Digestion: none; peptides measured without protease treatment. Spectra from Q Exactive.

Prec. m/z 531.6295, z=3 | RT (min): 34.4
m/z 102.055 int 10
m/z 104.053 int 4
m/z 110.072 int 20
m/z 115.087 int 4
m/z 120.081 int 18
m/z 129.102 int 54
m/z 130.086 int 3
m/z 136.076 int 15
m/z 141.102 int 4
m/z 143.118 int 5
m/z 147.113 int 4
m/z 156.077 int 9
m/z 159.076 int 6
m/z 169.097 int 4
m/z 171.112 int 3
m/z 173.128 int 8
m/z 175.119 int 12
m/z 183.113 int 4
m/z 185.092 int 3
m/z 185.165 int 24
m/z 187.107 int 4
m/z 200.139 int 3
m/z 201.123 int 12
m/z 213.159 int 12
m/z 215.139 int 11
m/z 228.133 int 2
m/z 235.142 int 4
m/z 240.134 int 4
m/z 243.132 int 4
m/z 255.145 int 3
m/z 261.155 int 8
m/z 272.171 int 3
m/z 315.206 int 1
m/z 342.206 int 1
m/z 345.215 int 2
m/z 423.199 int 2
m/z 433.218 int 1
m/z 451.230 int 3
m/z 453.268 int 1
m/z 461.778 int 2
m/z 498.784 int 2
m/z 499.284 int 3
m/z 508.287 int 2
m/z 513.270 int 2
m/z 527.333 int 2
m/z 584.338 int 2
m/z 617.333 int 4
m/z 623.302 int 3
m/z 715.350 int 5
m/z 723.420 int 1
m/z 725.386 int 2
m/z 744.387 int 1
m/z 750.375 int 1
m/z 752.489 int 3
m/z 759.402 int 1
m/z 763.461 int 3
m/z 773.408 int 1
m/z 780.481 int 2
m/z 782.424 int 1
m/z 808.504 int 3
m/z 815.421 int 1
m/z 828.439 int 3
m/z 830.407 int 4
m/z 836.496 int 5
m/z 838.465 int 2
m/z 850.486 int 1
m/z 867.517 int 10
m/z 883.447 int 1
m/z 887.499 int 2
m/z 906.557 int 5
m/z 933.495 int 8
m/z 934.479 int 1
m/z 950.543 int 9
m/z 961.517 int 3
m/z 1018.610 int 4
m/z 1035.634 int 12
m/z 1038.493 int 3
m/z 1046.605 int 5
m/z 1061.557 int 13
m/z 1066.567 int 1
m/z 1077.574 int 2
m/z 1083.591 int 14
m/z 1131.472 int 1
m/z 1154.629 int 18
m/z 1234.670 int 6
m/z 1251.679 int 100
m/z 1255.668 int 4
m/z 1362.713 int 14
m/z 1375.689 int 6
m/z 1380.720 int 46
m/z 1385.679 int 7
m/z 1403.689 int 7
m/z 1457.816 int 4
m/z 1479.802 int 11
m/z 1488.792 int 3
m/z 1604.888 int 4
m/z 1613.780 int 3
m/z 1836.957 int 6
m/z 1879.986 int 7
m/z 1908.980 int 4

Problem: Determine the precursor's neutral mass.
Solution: 1591.867 Da [(m/z − 1.00728) × 3].

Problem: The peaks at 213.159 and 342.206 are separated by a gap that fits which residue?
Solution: Between the peaks lies a gap of 129.047, matching glutamate (E), for which the residue mass is 129.043.

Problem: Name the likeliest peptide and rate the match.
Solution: LVEPASESPRPALAR (prob. 99%)

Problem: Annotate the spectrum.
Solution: 102.055 = imm E | 141.102 = PA-CO internal | 159.076 = AS internal | 169.097 = PA internal | 175.119 = y1 | 185.092 = SP internal | 185.165 = a2 | 213.159 = b2 | 342.206 = b3 | 498.784 = y9^2+ | 527.333 = y5 | 617.333 = y12-H2O^2+ | 763.461 = y7-NH3 | 780.481 = y7 | 850.486 = y8-NH3 | 867.517 = y8 | 1066.567 = b10 | 1083.591 = y10 | 1154.629 = y11 | 1234.670 = y12-NH3 | 1251.679 = y12 | 1362.713 = y13-H2O | 1380.720 = y13 | 1479.802 = y14

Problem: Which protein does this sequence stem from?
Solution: Na(+)/H(+) exchange regulatory cofactor NHE-RF1 (Nherf1, P70441), residues 268 to 282.

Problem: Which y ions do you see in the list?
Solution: y1, y5, y7, y8, y9, y10, y11, y12, y13 and y14.

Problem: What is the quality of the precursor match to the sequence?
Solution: A theoretical m/z of 531.6300 puts the error at -1.0 ppm.

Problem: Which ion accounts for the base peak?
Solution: Ion: y12. m/z: 1251.679. Corresponds to the last 12 residues (PASESPRPALAR), charge 1+.